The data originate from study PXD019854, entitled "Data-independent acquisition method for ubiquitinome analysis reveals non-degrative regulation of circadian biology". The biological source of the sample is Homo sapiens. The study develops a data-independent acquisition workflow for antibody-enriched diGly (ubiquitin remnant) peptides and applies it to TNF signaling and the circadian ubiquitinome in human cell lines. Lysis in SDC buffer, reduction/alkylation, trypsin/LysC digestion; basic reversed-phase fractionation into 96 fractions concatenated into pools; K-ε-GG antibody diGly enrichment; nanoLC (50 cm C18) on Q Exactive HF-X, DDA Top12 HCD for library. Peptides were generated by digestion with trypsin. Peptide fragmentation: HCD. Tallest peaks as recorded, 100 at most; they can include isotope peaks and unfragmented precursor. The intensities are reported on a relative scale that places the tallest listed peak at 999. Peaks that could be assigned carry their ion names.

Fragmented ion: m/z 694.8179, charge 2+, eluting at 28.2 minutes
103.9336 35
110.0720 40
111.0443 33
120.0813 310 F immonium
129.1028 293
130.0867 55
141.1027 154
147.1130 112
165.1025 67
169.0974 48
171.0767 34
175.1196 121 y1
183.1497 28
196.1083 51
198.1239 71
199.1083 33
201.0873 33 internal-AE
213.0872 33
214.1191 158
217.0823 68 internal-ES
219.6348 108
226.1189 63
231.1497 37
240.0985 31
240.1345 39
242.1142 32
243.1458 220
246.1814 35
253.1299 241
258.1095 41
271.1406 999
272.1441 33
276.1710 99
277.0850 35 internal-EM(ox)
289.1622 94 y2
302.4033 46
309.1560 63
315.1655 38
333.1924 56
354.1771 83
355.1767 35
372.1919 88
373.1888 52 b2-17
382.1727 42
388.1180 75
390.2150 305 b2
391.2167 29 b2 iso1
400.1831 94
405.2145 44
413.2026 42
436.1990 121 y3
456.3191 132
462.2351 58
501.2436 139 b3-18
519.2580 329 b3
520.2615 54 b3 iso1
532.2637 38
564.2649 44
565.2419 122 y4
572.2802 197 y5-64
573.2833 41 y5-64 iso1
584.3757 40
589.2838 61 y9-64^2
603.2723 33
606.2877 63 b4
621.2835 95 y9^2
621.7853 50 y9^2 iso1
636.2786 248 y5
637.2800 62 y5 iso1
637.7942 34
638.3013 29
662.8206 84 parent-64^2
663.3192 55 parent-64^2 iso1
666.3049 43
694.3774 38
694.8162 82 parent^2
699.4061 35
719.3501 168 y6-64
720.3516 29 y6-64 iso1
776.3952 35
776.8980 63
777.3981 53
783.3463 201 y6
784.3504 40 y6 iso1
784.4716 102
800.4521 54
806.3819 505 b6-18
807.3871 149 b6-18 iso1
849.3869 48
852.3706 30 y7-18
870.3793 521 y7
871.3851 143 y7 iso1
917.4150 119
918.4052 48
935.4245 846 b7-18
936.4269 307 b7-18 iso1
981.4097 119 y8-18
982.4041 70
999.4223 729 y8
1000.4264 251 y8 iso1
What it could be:
#1 FK(gg)ESFAEM(ox)NR, 0.99
Mods: a diglycine remnant of ubiquitin on K2 and oxidation on M8
Molecular formula: C59H89N17O20S
Mass error: +1.6 ppm
Share of listed intensity explained: 58%
Bond coverage: 9 of 9
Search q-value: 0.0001
Neutral mass: 1387.621 Da